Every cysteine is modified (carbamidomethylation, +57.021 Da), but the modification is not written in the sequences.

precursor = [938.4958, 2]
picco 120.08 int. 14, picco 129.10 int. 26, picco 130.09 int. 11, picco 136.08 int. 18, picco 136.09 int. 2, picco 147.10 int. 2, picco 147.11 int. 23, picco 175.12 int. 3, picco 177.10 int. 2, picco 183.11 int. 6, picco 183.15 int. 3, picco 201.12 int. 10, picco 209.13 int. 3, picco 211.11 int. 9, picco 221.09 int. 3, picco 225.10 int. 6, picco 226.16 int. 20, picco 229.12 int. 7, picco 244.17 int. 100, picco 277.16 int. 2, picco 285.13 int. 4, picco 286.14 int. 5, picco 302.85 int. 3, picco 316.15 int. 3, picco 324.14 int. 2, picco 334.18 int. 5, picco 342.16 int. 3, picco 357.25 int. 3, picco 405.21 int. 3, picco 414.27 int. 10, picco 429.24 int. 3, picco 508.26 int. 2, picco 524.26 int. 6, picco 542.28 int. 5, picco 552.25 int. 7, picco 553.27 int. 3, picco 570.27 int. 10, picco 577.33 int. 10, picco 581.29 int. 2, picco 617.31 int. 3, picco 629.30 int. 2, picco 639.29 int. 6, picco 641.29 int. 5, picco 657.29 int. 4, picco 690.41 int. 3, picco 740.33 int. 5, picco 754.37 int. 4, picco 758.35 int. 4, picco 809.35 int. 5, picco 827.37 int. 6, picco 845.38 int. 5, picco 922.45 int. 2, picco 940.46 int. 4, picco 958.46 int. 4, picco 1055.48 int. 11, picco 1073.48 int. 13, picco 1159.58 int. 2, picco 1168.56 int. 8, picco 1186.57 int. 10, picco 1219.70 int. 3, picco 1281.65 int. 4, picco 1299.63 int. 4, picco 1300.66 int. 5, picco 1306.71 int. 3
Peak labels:
147.11,y1 +K
244.17,y2 +P
357.25,y3 +L
414.27,y4 +G
577.33,y5 +Y
690.41,y6 +I
1219.70,y11
1306.71,y12 +S
229.12,b2 +EV
286.14,b3 +G
570.27,b5 +FH
657.29,b6 +S
758.35,b7 +T
845.38,b8 +S
958.46,b9 +I
1073.48,b10 +D
1186.57,b11 +L
129.10,y1-H2O
130.09,y1-NH3
226.16,y2-H2O
211.11,b2-H2O
552.25,b5-H2O
639.29,b6-H2O
740.33,b7-H2O
827.37,b8-H2O
940.46,b9-H2O
1055.48,b10-H2O
1168.56,b11-H2O
1281.65,b12-H2O
201.12,a2
542.28,a5
221.09,YG internal
225.10,HS internal
277.16,IY internal
285.13,FH internal
316.15,SID internal
334.18,IYG internal
342.16,GFH internal
429.24,SIDL internal
120.08,immonium F
136.08,immonium Y
Peptide matches:
1. EVGFHSTSIDLIYGLPK - very high
Chemical formula: C87H134N20O26; Precursor mass error: -0.4 ppm; Cleavages seen: 14 of 16; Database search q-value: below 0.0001; Organism: Proteus mirabilis; Precursor neutral mass: 1874.977 Da

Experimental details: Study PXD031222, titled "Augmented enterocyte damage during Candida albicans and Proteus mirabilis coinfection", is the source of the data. The study's record names Candida albicans and Proteus mirabilis HI4320. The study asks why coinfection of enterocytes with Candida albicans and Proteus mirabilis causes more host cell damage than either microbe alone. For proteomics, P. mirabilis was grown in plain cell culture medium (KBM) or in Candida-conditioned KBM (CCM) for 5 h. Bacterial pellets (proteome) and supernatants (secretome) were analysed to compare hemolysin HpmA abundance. Sample details: strain: HI4320; medium: KBM cell culture medium; treatment: none (unconditioned medium); time: 5 h. Peptides were generated by digestion with trypsin. Analysis was carried out on Q Exactive HF.